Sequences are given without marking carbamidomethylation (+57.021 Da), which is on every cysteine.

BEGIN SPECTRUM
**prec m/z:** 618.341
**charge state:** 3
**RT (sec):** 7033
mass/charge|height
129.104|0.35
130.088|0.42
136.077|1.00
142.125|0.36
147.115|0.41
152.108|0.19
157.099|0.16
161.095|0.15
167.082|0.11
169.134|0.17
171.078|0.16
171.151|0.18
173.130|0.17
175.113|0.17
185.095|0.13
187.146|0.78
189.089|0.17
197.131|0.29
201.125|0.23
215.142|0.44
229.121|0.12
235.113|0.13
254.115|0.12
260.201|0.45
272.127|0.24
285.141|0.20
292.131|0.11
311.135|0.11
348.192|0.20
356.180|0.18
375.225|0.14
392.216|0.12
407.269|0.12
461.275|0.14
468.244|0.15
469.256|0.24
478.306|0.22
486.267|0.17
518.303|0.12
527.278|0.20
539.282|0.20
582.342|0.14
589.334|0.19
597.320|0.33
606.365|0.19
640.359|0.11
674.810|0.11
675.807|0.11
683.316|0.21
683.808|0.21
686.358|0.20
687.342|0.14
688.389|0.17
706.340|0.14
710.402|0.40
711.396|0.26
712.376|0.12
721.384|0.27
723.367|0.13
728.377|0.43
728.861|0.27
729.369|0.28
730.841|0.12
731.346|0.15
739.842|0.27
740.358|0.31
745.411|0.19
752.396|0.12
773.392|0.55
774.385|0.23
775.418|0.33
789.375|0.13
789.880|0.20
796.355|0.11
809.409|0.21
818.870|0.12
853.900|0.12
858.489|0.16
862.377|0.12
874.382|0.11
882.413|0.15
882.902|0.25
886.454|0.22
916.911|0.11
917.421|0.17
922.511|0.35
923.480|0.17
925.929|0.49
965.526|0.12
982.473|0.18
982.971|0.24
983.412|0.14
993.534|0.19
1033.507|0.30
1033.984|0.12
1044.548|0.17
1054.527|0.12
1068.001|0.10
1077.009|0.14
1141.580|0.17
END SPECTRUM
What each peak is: y1 +K 147.12; y3 +NS 348.19; y4 +L 461.28; y6 +NL 688.39; y7 +S 775.42; y8 +F 922.51; b5 527.28; b6 +L 640.36; y1-H2O 129.10; y1-NH3 130.09; a2 171.15; imm(Y) 136.08
Top hit: VVEQALYQFSNLLNSK (confidence 65%)
Observed mass: 1852.001 Da

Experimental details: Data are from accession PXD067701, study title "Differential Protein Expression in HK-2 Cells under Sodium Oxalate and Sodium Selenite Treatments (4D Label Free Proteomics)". The sample was taken from Homo sapiens. Sample details: strain: HK-2; material: cells. The protein sample was treated with trypsin for digestion. Tandem mass spectra were obtained on Q Exactive by means of HCD fragmentation.